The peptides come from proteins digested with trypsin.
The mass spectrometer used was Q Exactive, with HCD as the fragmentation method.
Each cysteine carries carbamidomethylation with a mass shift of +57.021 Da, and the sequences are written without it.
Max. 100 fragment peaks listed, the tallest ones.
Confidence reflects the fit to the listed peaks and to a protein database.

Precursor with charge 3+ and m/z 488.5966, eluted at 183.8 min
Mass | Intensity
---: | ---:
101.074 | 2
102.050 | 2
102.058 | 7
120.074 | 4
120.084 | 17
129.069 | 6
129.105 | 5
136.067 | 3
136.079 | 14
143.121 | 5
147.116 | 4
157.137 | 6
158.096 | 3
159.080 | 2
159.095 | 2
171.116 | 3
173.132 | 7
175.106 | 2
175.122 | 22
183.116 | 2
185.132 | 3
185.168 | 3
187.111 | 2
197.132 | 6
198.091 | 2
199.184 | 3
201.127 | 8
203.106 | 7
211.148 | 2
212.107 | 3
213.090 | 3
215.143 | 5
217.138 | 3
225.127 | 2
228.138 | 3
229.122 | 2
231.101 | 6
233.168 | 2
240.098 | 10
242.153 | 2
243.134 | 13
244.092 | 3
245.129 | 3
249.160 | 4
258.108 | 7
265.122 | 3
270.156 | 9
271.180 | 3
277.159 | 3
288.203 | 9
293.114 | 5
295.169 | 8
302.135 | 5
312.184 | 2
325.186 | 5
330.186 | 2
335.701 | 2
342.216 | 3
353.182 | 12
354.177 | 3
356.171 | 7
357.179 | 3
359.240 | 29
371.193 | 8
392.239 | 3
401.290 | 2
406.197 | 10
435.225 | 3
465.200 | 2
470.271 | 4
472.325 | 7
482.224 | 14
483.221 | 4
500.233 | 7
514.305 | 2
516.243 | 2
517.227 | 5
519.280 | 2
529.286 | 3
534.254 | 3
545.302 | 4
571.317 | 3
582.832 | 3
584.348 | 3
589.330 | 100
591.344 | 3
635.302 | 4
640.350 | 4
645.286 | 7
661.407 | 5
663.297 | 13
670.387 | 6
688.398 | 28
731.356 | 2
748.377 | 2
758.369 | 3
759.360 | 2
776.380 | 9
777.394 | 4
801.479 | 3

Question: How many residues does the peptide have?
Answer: 12 residues long.

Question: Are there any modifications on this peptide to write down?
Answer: No.

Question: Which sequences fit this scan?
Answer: EQIEYLVTEAIR
Reliability: confident

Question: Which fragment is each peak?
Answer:
288.203 y2+
359.240 y3+
589.330 y5+
295.169 y5++
688.398 y6+
801.479 y7+
258.108 b2+
371.193 b3+
500.233 b4+
663.297 b5+
776.380 b6+
271.180 y2-NH3+
342.216 y3-NH3+
470.271 y4-H2O+
571.317 y5-H2O+
670.387 y6-H2O+
335.701 y6-H2O++
392.239 y7-H2O++
240.098 b2-H2O+
353.182 b3-H2O+
482.224 b4-H2O+
645.286 b5-H2O+
758.369 b6-H2O+
759.360 b6-NH3+
635.302 a5+
243.134 internal-IE
293.114 internal-EY
302.135 internal-TEA
406.197 internal-IEY
519.280 internal-IEYL
534.254 internal-QIEY

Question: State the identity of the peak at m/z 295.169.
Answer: What appears at m/z 295.169 is y5++, namely the last 5 residues (TEAIR), charge 2+.

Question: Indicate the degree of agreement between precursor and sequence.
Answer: Calculation gives m/z 488.5962, hence an error of +0.8 ppm.

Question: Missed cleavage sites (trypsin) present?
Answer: It has none.

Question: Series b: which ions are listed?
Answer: b2, b3, b4, b5 and b6.